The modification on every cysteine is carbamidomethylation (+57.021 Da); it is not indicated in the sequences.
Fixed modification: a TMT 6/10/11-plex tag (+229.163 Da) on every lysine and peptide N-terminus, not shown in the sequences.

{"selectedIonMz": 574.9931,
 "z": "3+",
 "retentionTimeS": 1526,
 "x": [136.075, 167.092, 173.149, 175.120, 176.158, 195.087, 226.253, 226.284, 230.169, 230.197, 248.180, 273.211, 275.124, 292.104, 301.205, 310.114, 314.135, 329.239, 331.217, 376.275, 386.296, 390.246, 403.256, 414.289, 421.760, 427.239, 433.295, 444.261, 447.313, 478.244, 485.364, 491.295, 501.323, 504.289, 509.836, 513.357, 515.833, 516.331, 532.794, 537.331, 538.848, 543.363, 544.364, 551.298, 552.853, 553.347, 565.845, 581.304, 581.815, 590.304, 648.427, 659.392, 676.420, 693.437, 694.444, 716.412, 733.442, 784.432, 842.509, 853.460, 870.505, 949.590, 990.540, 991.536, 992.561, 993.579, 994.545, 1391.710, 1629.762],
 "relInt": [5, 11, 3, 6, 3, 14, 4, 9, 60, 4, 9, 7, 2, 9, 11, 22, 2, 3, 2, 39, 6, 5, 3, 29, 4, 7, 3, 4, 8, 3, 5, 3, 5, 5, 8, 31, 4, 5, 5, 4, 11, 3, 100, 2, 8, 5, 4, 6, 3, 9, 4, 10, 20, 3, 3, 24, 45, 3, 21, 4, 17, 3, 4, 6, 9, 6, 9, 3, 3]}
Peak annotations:
* 136.075 = imm(Y)
* 167.092 = internal GH-CO
* 195.087 = internal GH
* 230.169 = tag ion
* 273.211 = a1
* 275.124 = internal HH
* 301.205 = b1
* 310.114 = internal HGD
* 376.275 = y1
* 386.296 = a2
* 414.289 = b2
* 427.239 = y6²⁺
* 447.313 = y2
* 485.364 = a3
* 504.289 = b7²⁺
* 513.357 = b3
* 532.794 = b8²⁺
* 544.364 = y3
* 581.304 = b9-H2O²⁺
* 590.304 = b9²⁺
* 648.427 = a4
* 659.392 = y4
* 676.420 = b4
* 716.412 = y5
* 733.442 = b5
* 842.509 = a6
* 853.460 = y6
* 870.505 = b6
* 990.540 = y7
Peptide matches:
1. ALVYGHHGDPAK | 99%
Mods: only the fixed ones
Calculated mass: 1721.9619 Da
Matched intensity: 74%
Backbone bonds with an ion: 11 of 11
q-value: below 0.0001
Organism: Homo sapiens
Neutral mass: 1721.957 Da

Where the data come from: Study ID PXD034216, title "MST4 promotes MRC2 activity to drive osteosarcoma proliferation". Species: Homo sapiens. Recorded for this sample: strain: SaOS-2; material: osteosarcoma cells; tmt mix: MST4 overexpression and empty vector control, three replicates each. Protein cleavage by trypsin. Instrument used: Orbitrap Fusion. Fragmentation used: HCD.